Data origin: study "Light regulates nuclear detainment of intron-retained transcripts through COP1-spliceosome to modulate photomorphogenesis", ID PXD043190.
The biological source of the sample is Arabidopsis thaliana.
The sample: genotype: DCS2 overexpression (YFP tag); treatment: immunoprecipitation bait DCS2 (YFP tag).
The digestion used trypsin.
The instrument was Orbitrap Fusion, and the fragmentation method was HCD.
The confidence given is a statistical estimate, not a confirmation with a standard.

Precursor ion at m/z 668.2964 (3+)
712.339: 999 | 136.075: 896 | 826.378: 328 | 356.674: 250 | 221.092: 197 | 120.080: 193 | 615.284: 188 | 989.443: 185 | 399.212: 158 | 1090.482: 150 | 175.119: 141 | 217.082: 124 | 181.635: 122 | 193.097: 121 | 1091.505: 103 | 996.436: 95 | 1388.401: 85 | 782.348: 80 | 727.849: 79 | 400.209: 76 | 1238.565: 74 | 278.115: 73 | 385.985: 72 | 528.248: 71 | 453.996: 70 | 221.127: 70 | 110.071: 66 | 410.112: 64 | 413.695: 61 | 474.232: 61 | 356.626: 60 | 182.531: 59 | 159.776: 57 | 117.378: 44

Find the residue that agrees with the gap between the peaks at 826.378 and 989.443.
A difference of 163.065 is observed; it matches tyrosine (Y), residue mass 163.063.

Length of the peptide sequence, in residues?
A total of 17 residues.

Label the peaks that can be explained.
175.119 is y1, 399.212 is y3, 528.248 is y4, 615.284 is y5, 712.339 is y6, 356.674 is y6 2+, 826.378 is y7, 413.695 is y7 2+, 989.443 is y8, 1090.482 is y9, 221.092 is b2, 996.436 is b9-H2O, 193.097 is a2, 217.082 is internal DT, 278.115 is internal YN, 110.071 is H immonium, 120.080 is F immonium, 136.075 is Y immonium

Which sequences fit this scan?
1. YGLDTSEFTYNPSESHR [confident]

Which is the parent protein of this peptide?
Tobamovirus multiplication protein 2A (TOM2A, Q9C5W7), residues 246 to 262; the same sequence is also encoded elsewhere (other genes: 2).